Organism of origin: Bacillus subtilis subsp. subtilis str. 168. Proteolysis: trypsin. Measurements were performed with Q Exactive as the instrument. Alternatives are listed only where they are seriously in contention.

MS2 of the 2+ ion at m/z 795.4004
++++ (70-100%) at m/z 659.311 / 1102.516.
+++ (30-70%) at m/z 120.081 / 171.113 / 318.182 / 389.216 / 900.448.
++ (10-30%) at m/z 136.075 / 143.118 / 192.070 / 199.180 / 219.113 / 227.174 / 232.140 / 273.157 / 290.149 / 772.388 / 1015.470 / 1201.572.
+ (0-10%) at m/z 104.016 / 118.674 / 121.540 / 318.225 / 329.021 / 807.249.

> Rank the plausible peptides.
VAFAVSDGALPSNEGR
How sure: near certain
Lower-ranked matches: n/a

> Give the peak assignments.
{"F immonium": 120.081, "a2": 143.118, "b2": 171.113, "int. AF": 219.113, "y2": 232.140, "int. AFA": 290.149, "b3": 318.182, "b4": 389.216, "y6": 659.311, "y7": 772.388, "y9": 900.448, "y10": 1015.470, "y11": 1102.516, "y12": 1201.572}

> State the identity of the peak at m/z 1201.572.
The signal at m/z 1201.572 is annotated y12: the last 12 residues (VSDGALPSNEGR), charge 1+.